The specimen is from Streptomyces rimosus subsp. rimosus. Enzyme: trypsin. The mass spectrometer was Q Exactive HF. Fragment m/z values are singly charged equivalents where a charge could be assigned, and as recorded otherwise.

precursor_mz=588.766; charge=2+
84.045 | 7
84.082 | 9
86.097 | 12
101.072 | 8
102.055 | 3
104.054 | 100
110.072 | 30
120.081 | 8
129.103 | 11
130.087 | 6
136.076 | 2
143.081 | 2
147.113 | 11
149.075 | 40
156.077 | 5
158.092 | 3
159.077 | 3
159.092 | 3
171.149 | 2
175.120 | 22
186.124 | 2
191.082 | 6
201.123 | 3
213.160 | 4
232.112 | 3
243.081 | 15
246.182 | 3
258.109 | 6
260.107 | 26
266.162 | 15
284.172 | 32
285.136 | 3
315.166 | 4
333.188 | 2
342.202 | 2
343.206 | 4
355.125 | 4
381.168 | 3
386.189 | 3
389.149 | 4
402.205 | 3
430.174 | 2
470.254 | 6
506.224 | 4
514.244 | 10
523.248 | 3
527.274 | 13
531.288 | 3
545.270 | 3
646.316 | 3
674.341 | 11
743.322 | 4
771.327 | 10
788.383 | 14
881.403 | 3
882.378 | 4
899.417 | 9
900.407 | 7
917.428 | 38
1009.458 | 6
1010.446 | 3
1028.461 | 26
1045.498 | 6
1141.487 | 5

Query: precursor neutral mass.
By the relation M = (m/z − 1.00728) × 2, M is 1175.517 Da.

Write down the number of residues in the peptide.
The peptide has 9 residues.

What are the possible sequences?
MQENFGWHK, 0.99

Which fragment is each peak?
147.113  y1
284.172  y2
470.254  y3
527.274  y4
674.341  y5
788.383  y6
917.428  y7
523.248  y8^2
260.107  b2
389.149  b3
129.103  y1-H2O
130.087  y1-NH3
266.162  y2-H2O
899.417  y7-H2O
900.407  y7-NH3
1028.461  y8-NH3
514.244  y8-H2O^2
243.081  b2-NH3
232.112  a2
258.109  internal QE
381.168  internal GWH
84.045  imm(E-H2O)
84.082  imm(K-NH3)
101.072  imm(Q)
102.055  imm(E)
104.054  imm(M)
110.072  imm(H)
120.081  imm(F)
159.092  imm(W)

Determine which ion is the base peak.
Ion imm(M) is the peak at m/z 104.054: the immonium ion of methionine.